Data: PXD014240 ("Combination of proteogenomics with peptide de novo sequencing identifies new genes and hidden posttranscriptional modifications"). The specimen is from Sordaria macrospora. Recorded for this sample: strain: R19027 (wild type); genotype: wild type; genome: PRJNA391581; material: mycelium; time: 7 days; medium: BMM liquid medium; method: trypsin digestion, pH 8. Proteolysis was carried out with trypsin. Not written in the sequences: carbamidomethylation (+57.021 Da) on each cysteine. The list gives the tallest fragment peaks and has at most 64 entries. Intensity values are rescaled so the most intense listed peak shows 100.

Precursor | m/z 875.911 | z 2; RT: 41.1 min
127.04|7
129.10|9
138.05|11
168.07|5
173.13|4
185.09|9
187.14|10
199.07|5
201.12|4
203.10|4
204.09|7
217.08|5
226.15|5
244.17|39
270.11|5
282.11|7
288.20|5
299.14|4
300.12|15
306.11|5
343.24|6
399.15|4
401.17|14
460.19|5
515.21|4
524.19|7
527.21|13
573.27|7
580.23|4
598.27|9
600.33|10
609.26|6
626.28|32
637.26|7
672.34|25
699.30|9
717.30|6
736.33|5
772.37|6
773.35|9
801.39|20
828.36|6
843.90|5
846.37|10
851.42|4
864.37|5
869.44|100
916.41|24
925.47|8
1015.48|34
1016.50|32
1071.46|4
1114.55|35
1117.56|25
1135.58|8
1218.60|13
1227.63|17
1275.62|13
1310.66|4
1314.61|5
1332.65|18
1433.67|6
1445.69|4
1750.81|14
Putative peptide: TGM[+15.9949]AM[+15.9949]IVVDEPTGQNR
How sure: probable, 90%
Lower-ranked matches: none in contention
Elemental formula: C70H119N21O27S2 | Intensity explained: 28% | Bonds covered: 7 of 15 | Protein: Ribokinase (SMACR_01807, A0A8S9A899) | Neutral mass: 1749.807 Da | Residues whose order the peaks leave open: T1-M3, A4-M5, P11-R16
Annotated peaks: 306.11 b3; 460.19 b5-CH4SO; 524.19 b5; 573.27 b6-CH4SO; 637.26 b6; 672.34 y6; 736.33 b7; 801.39 y7; 916.41 y8; 1015.48 y9; 1114.55 y10; 1227.63 y11; 1445.69 y13; 1750.81 p